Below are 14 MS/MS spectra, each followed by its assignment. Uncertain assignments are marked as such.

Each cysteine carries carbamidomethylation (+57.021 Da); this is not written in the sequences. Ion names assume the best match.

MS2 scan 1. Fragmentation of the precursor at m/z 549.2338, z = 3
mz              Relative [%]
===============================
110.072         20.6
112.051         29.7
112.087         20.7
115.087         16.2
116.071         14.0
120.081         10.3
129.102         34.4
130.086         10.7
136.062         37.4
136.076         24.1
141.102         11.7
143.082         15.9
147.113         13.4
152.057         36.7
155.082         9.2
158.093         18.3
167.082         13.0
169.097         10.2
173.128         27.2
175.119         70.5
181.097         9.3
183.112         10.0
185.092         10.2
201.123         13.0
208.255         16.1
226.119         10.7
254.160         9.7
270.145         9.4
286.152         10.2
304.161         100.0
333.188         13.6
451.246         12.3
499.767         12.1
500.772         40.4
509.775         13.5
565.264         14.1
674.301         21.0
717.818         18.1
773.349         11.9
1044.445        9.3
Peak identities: no assignments
Best match: unassigned

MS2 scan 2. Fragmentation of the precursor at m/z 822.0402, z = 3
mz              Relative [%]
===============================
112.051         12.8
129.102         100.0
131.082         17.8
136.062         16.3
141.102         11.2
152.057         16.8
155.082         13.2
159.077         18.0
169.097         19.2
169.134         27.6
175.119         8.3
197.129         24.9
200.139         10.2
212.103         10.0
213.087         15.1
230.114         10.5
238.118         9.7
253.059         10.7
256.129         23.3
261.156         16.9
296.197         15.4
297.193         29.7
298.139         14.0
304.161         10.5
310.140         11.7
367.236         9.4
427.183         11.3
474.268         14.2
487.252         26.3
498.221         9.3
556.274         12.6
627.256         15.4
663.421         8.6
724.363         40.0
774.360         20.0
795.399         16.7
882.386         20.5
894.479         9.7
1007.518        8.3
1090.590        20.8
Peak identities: y(1)-18 129.102, y(2)^2 131.082, b(2)-98 155.082, b(2) 253.059, b(3)-98 256.129, y(2) 261.156, internal PVV 296.197, internal PAK 297.193, internal PAE 298.139, internal PVVA 367.236, internal PAEE 427.183, y(4) 487.252, internal PAEEA 498.221, y(5)-98 556.274, internal PAEEAE 627.256, y(7)-98 724.363, y(8)-98 795.399, b(9)-98 882.386, y(11)-98 1090.590
Best match: T(ph)ATPAEEAEPAKPVVAPAS(ph)PENK
ID confidence: 70%
Other contenders: TAT(ph)PAEEAEPAKPVVAPAS(ph)PENK [25%]
The doubt is over which residue is modified.

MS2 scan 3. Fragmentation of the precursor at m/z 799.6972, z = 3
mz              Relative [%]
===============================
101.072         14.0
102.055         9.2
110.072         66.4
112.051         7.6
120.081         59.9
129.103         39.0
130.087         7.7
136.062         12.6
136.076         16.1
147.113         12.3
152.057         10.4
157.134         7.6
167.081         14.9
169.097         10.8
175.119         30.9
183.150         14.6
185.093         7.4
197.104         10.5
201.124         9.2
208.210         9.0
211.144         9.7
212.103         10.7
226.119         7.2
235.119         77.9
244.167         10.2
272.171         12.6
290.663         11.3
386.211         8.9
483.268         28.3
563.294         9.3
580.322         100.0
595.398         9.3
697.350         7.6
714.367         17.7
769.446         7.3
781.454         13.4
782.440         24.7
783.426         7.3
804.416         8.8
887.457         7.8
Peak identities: no assignments
Best match: not identified

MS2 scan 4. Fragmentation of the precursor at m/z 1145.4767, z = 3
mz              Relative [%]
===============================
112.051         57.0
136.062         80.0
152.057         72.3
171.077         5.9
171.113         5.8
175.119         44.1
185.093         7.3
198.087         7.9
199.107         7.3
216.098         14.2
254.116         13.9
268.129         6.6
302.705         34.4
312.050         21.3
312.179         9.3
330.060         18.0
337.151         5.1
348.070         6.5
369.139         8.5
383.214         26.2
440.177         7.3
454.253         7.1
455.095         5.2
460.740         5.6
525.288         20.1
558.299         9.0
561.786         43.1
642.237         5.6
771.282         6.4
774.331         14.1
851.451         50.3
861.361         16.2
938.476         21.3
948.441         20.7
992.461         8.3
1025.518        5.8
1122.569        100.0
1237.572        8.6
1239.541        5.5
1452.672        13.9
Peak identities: no assignments
Best match: no reliable match

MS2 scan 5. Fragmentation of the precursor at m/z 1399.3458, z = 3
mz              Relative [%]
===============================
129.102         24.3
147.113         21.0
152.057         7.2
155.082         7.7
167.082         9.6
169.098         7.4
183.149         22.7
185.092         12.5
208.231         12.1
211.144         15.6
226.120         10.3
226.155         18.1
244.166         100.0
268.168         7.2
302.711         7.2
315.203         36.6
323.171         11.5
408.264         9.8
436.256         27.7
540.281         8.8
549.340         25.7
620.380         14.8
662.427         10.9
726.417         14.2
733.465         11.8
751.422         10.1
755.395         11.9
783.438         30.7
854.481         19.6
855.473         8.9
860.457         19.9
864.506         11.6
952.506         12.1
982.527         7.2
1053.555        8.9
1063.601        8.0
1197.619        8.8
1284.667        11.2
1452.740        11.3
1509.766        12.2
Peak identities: no assignments
Best match: no confident match

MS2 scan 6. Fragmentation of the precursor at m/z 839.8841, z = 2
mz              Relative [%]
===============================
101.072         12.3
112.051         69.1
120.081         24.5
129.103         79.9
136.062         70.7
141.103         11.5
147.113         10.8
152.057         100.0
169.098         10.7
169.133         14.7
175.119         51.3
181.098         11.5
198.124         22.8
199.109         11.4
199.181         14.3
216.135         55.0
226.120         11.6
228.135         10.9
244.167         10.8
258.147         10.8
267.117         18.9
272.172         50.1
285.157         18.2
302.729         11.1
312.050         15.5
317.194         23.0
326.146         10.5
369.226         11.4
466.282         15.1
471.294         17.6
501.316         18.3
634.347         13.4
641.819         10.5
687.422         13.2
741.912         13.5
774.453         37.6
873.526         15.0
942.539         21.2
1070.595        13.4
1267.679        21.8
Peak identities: imm Q 101.072, y(1) 175.119, b(2)-18 198.124, b(2)-17 199.109, b(2) 216.135, internal SVA 258.147, b(3)-98 285.157, y(3) 317.194, y(5) 501.316, y(7) 687.422, y(8) 774.453, y(9) 873.526, y(10)-98 942.539, y(11)-98 1070.595
Best match: SKS(ph)QQS(ph)VSSVAIAAR
ID confidence: 90%
Other contenders: S(ph)KSQQS(ph)VSSVAIAAR [5%]
The doubt is over which residue is modified.

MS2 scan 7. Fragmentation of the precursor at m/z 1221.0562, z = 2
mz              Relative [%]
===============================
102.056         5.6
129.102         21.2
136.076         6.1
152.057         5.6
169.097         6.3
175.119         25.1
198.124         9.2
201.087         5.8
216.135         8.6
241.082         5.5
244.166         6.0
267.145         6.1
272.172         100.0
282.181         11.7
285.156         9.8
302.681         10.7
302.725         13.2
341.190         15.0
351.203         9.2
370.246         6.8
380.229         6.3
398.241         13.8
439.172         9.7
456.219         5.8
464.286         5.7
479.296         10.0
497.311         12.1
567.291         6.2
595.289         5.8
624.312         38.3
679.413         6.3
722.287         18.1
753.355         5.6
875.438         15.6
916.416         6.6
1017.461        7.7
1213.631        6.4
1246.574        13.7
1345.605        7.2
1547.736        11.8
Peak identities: no assignments
Best match: no confident match

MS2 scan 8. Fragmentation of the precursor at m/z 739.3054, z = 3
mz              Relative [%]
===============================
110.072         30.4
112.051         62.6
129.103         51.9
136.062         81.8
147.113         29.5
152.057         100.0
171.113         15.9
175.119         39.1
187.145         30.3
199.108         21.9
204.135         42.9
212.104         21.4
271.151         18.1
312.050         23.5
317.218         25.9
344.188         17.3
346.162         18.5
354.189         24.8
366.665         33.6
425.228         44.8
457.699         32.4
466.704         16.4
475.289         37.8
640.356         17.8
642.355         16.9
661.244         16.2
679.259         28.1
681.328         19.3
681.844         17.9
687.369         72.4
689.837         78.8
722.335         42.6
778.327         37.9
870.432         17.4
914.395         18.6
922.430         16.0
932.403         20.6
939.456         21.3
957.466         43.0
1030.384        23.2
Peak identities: y(1)-18 129.103, y(1) 147.113, y(2) 204.135, b(2) 271.151, y(3) 317.218, y(7)^2 344.188, b(3)-98 354.189, b(4)-98 425.228, y(5) 475.289, b(6)-98 679.259, y(7) 687.369, b(7)-98 778.327, y(9)-98 870.432, y(10)-98 957.466
Best match: RNT(ph)ASS(ph)VATLSS(ph)NPDGTLGK
ID confidence: 40%
Other contenders: RNT(ph)AS(ph)SVATLSS(ph)NPDGTLGK [20%]; RNT(ph)ASS(ph)VATLS(ph)SNPDGTLGK [15%]; RNT(ph)AS(ph)SVATLS(ph)SNPDGTLGK [5%]
The doubt is over which residue is modified.

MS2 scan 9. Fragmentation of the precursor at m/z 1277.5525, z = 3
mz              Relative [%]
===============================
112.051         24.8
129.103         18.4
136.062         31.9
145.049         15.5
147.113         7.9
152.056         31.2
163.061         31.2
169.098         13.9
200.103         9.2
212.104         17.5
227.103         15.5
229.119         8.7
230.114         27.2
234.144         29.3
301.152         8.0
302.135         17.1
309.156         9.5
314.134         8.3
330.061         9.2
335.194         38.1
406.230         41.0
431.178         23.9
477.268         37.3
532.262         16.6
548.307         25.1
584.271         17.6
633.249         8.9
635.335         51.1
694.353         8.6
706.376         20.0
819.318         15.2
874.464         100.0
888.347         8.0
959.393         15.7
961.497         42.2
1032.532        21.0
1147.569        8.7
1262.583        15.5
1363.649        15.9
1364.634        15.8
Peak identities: no assignments
Best match: unknown

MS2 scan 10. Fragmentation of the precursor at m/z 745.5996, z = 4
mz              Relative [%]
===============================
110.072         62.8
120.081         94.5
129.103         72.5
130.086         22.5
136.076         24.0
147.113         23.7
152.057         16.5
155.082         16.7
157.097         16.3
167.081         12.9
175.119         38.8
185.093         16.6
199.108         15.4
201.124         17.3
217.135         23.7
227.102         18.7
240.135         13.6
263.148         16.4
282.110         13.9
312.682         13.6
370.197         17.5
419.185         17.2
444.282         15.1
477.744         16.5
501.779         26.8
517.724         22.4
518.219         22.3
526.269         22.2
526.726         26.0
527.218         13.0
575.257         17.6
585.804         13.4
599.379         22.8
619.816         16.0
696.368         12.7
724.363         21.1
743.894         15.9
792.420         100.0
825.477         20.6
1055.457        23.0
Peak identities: no assignments
Best match: unknown

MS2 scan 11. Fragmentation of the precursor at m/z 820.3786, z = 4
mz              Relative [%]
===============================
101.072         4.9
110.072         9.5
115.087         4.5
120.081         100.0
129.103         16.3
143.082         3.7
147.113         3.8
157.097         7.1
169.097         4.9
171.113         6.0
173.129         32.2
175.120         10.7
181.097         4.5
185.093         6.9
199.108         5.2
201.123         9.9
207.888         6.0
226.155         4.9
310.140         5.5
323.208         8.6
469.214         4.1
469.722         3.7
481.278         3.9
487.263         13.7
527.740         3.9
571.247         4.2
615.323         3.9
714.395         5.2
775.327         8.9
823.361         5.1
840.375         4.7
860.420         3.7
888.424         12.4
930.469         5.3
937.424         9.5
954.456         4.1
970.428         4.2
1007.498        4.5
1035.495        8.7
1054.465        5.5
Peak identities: no assignments
Best match: unassigned

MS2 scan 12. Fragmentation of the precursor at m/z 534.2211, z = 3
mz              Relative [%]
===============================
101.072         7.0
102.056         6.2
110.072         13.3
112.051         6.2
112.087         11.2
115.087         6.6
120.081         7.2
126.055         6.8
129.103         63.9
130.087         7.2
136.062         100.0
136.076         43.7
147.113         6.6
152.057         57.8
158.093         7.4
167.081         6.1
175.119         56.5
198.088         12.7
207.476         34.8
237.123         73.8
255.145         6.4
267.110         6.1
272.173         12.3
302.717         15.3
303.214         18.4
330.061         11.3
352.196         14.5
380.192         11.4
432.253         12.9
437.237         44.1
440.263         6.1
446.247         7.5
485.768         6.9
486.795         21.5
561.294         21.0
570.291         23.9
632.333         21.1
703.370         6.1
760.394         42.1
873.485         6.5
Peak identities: no assignments
Best match: none found

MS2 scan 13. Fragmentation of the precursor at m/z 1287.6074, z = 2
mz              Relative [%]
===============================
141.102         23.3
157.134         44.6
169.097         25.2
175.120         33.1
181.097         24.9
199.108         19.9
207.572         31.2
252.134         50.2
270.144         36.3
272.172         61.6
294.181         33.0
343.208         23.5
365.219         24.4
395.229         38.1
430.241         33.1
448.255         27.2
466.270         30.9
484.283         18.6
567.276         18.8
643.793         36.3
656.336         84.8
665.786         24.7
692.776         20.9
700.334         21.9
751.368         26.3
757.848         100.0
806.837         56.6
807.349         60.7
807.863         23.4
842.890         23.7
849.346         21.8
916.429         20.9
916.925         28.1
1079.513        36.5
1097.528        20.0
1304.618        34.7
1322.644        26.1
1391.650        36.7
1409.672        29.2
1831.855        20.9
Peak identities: no assignments
Best match: no peptide assigned

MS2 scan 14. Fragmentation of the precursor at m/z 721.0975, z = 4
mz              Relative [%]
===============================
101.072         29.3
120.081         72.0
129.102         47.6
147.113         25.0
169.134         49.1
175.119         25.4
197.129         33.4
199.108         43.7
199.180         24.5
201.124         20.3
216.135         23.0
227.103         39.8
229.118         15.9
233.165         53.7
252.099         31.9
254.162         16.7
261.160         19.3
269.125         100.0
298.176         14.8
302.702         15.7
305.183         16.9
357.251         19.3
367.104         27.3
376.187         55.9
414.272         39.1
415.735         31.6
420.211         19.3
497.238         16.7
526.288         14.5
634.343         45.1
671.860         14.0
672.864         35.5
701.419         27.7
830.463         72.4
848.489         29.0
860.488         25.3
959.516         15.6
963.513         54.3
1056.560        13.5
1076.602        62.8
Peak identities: no assignments
Best match: not identified

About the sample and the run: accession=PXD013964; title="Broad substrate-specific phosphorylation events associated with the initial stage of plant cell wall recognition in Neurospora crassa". Taxonomy: Neurospora crassa. Measured on Q Exactive.